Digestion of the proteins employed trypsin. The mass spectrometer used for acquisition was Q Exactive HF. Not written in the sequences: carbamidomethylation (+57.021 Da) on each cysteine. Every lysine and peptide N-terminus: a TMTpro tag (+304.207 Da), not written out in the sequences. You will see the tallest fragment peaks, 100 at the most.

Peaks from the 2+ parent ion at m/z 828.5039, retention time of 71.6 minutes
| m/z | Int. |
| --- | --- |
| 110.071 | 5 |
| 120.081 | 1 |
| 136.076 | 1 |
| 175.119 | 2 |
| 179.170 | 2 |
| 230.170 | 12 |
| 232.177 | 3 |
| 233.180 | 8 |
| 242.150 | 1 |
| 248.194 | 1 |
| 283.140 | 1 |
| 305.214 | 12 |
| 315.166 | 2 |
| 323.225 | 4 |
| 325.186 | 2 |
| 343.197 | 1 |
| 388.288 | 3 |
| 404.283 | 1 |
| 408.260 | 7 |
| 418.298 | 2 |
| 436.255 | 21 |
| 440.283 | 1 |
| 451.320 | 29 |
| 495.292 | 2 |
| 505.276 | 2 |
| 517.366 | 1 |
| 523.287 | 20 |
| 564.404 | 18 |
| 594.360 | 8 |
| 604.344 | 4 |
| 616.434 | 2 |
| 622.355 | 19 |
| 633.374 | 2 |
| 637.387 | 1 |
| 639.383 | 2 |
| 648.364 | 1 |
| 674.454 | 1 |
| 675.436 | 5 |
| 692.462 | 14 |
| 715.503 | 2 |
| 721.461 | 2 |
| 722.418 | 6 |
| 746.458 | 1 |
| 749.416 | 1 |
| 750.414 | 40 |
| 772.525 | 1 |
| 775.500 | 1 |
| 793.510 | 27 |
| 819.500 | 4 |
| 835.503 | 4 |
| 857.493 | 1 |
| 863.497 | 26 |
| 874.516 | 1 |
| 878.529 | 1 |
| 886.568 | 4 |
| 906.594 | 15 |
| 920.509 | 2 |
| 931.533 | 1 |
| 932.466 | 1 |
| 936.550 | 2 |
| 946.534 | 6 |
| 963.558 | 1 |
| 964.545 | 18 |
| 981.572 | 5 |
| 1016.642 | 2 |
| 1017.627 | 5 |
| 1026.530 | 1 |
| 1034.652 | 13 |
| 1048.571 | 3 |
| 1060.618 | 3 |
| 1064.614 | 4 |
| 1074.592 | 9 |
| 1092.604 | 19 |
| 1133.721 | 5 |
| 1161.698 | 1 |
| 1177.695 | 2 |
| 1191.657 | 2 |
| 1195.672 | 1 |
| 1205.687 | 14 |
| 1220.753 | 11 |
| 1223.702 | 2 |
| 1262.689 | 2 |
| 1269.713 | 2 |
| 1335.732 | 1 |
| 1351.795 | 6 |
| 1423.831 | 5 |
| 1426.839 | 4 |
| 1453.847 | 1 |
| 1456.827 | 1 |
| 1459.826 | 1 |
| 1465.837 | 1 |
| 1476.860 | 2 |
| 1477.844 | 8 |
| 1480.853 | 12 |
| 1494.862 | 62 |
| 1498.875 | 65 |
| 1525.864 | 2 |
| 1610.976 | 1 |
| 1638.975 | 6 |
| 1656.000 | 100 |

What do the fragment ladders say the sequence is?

The 2+ precursor ion, m/z 828.5039, has neutral mass 1654.993 Da.

y ladder, starting at 19.018 for water plus a proton, read from the C-terminus:
y1 451.320: +432.302 = K(+304.21)
y2 564.404: +113.084 = L/I
y3 692.462: +128.058 = Q
y4 793.510: +101.048 = T
y5 906.594: +113.084 = L/I
y6 1034.652: +128.058 = Q
y7 1133.721: +99.069 = V
y8 1220.753: +87.032 = S
Remaining mass between the last y ion and MH+: 435.25 = M with the terminal +304.21

b-ion ladder, read starting at the N-terminus, from a single proton (1.007):
b1 436.255: +435.248 = M with the terminal +304.21
b2 523.287: +87.032 = S
b3 622.355: +99.068 = V
b4 750.414: +128.059 = Q
b5 863.497: +113.083 = L/I
b6 964.545: +101.048 = T
b7 1092.604: +128.059 = Q
b8 1205.687: +113.083 = L/I
Going from the last b ion to the whole peptide (MH+ minus water): 432.30 = K(+304.21)

For the matched peptide, MSVQLTQLK, the calculated mass is 1654.994 Da. The steps do not tell L from I, so the letters chosen there are not shown by the ladders.

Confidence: near certain
Assignments: 242.15 -> int. QL, 305.21 -> cleaved tag, 315.17 -> int. SVQ, 325.19 -> int. QLT-H2O, 343.20 -> int. QLT, 408.26 -> a1+, 436.26 -> b1+, 451.32 -> y1+, 495.29 -> a2+, 505.28 -> b2-H2O+, 523.29 -> b2+, 564.40 -> y2+, 594.36 -> a3+, 604.34 -> b3-H2O+, 622.36 -> b3+, 674.45 -> y3-H2O+, 675.44 -> y3-NH3+, 692.46 -> y3+, 722.42 -> a4+, 750.41 -> b4+, 775.50 -> y4-H2O+, 793.51 -> y4+, 819.50 -> precursor-H2O++, 835.50 -> a5+, 863.50 -> b5+, 906.59 -> y5+, 936.55 -> a6+, 946.53 -> b6-H2O+, 964.55 -> b6+, 1016.64 -> y6-H2O+, 1017.63 -> y6-NH3+, 1034.65 -> y6+, 1064.61 -> a7+, 1074.59 -> b7-H2O+, 1092.60 -> b7+, 1133.72 -> y7+, 1177.70 -> a8+, 1205.69 -> b8+, 1220.75 -> y8+, 1656.00 -> precursor+